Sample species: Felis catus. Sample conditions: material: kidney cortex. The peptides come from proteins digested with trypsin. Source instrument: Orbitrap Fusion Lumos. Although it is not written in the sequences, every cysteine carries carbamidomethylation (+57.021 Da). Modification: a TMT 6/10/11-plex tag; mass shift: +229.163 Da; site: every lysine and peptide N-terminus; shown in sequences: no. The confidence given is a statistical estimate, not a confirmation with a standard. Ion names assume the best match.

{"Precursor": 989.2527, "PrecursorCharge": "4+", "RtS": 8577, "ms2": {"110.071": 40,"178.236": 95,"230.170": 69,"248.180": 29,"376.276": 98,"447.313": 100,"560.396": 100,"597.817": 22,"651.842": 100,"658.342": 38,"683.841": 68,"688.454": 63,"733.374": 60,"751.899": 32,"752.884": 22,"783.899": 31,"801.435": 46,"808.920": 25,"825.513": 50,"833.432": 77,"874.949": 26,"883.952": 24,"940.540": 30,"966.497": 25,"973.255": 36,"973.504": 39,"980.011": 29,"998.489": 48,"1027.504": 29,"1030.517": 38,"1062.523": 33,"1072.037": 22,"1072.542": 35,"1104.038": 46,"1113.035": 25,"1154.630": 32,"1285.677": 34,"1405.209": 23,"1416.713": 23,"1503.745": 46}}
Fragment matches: y1 (376.276), y2 (447.313), y3 (560.396), y4 (688.454), y5 (825.513), y6 (940.540), y8 (1154.630), y9 (1285.677), y10 (1416.713), y11 (1503.745), y12^2+ (808.920), y16^2+ (980.011), b6^2+ (597.817), b8^2+ (683.841), b9^2+ (733.374), b10^2+ (783.899), b11^2+ (833.432), b12^2+ (883.952), b14^2+ (998.489), b16^2+ (1062.523), b17^2+ (1113.035), b4-CH4SO (658.342), b12-H2O^2+ (874.949), b17-H2O^2+ (1104.038), precursor-CH4SO^4+ (973.255), imm H (110.071), intact tag (230.170), precursor-CH4SO^4+ 13C (973.504)
Hits:
* M[Oxidation]MVDKDGDVTVTNDGATILSMMDVDHQIAK [70%]
* MM[Oxidation]VDKDGDVTVTNDGATILSMMDVDHQIAK [25%]
The peaks do not settle the modification site.
Measured neutral mass: 3952.982 Da